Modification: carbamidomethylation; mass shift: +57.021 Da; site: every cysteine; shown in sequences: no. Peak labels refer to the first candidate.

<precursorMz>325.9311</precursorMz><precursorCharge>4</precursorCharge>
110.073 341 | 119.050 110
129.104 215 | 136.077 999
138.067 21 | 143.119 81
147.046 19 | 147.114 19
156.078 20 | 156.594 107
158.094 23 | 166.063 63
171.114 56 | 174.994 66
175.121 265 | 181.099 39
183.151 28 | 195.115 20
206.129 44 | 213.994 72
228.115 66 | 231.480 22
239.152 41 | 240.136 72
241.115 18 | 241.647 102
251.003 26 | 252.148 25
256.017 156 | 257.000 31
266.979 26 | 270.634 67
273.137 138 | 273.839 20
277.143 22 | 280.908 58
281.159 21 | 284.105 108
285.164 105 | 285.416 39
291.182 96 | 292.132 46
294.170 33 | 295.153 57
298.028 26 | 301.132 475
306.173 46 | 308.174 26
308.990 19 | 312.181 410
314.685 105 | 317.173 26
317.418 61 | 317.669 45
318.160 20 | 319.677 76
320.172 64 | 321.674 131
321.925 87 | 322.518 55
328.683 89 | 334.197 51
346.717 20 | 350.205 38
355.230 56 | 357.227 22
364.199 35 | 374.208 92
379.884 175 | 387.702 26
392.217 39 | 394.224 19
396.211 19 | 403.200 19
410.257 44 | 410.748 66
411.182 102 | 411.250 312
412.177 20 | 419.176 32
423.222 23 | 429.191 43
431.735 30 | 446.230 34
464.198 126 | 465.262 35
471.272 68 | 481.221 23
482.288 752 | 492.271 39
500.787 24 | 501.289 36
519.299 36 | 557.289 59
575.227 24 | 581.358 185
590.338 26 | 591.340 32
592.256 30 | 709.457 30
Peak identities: 175.121 = y1+ +R, 312.181 = y2+ +H, 156.594 = y2++, 411.250 = y3+ +V, 206.129 = y3++, 482.288 = y4+ +A, 241.647 = y4++, 581.358 = y5+ +V, 291.182 = y5++, 709.457 = y6+ +K, 355.230 = y6++, 500.787 = y8++ +YQ, 334.197 = y8+++, 379.884 = y9+++ +H, 285.164 = y9++++, 301.132 = b2+ +YH, 464.198 = b3+ +Y, 592.256 = b4+ +Q, 158.094 = y1-NH3+, 294.170 = y2-H2O+, 295.153 = y2-NH3+, 394.224 = y3-NH3+, 465.262 = y4-NH3+, 346.717 = y6-NH3++, 410.748 = y7-NH3++, 575.227 = b4-NH3+, 273.137 = a2+, 321.674 = parent-NH3++++, 143.119 = int VA-CO, 171.114 = int VA, 292.132 = int YQ, 308.174 = int AVH, 429.191 = int HYQ, 519.299 = int YQKV, 557.289 = int HYQK, 110.073 = Imm-H, 136.077 = Imm-Y, 285.416 = y9++++ 13C, 321.925 = parent-NH3++++ 13C
Peptide matches:
- YHYQKVAVHR - 99%
Molecular formula: C60H89N19O14
Calculated monoisotopic mass: 1299.6836 Da
Error: +8.9 ppm
Matched intensity: 66%
Species: Homo sapiens
Precursor neutral mass: 1299.695 Da

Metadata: The biological source of the sample is Homo sapiens. Protein cleavage by trypsin. Dissociation method: HCD.